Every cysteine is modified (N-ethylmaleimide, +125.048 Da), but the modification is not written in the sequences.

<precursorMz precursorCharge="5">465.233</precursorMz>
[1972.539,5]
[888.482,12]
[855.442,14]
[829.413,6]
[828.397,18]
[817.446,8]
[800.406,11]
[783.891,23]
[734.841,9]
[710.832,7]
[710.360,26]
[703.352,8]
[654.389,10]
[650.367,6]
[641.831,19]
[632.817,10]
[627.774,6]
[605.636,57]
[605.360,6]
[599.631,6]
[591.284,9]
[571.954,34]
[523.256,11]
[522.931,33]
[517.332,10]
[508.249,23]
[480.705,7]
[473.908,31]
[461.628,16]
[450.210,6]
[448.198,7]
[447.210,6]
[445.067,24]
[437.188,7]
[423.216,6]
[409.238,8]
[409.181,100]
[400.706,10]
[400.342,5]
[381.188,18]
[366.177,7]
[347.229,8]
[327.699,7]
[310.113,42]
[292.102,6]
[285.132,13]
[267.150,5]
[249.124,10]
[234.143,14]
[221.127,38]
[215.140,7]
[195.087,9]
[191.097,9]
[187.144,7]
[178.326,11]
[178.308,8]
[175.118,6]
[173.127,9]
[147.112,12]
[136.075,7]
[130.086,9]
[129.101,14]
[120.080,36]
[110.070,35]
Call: HGDVVTFFHEAGHAYHGLLSK - confident
PTMs: none; Theoretical neutral mass: 2321.1341 Da; Explained intensity: 72%; Bond coverage: 15 of 20; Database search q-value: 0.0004; Precursor neutral mass: 2321.129 Da; Residues whose order the peaks leave open: H1-G2, E10-H13, G17-L18
Identified fragments: y1+ = 147.112 | y2+ = 234.143 | y3+ = 347.229 | y5+ = 517.332 | y6+ = 654.389 | y6++ = 327.699 | y7+ = 817.446 | y8+ = 888.482 | y12++ = 641.831 | y13++ = 710.360 | y13+++ = 473.908 | y14++ = 783.891 | y14+++ = 522.931 | y15+++ = 571.954 | y16+++ = 605.636 | b2+ = 195.087 | b3+ = 310.113 | b4+ = 409.181 | b5+ = 508.249 | y1-H2O+ = 129.101 | y1-NH3+ = 130.086 | y12-H2O++ = 632.817 | b3-H2O+ = 292.102 | b6-H2O+ = 591.284 | a4+ = 381.188 | precursor-H2O^5 = 461.628 | int. TF-CO = 221.127 | int. TF = 249.124 | int. FH = 285.132 | imm H = 110.070 | imm F = 120.080 | imm Y = 136.075

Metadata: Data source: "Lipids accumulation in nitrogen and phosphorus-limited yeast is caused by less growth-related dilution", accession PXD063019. Species listed for the study: Yarrowia lipolytica and Rhodotorula toruloides. Sample details: strain: IFO0880; material: cells; method: label-free data-dependent acquisition, Orbitrap Fusion Lumos. The proteins underwent trypsin digestion. The fragments were produced by HCD.